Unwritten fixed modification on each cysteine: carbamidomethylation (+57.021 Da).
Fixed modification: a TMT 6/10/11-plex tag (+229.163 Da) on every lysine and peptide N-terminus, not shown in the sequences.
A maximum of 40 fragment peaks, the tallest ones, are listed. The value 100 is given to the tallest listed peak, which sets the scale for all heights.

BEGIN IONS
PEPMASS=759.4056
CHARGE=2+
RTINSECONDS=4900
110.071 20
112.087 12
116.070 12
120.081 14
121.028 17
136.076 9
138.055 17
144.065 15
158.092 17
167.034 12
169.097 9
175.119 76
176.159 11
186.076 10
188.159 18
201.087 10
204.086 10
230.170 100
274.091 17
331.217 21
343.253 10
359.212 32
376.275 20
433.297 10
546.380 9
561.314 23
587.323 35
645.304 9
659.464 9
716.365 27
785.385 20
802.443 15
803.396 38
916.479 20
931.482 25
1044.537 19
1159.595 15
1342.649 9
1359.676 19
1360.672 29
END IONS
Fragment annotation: y1 175.12; y7 802.44; y8 931.48; y10 1159.60; b1 359.21; b3 587.32; b4 716.37; b5 803.40; b6 916.48; b7 1044.54; y1-NH3 158.09; b5-H2O 785.39; a1 331.22; internal AE 201.09; R-NH3 immonium 112.09; intact tag 230.17
Putative IDs:
1. ELDESLQVAER [0.99]
Modifications: only the fixed ones | Elemental formula: C61[13C]4H109N16[15N]O24 | Calculated monoisotopic mass: 1516.7936 Da | Share of listed intensity explained: 59% | Bond coverage: 7 of 10 | Protein: Clusterin (CLU, P10909) | Protein positions: 326-336 | Organism: Homo sapiens | Residues the ladder does not order: L2-D3, V8-E10

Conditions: This sample is of Homo sapiens origin. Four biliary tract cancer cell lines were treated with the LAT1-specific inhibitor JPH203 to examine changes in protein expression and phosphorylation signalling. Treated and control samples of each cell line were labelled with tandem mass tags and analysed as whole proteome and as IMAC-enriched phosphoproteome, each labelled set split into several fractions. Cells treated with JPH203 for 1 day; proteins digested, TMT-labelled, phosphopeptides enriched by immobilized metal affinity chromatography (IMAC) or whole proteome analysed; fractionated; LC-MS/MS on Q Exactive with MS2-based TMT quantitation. Recorded for this sample: strain: KKU-213; material: biliary tract cancer cells; extract: whole proteome. The digest was prepared with trypsin. The data come from Q Exactive.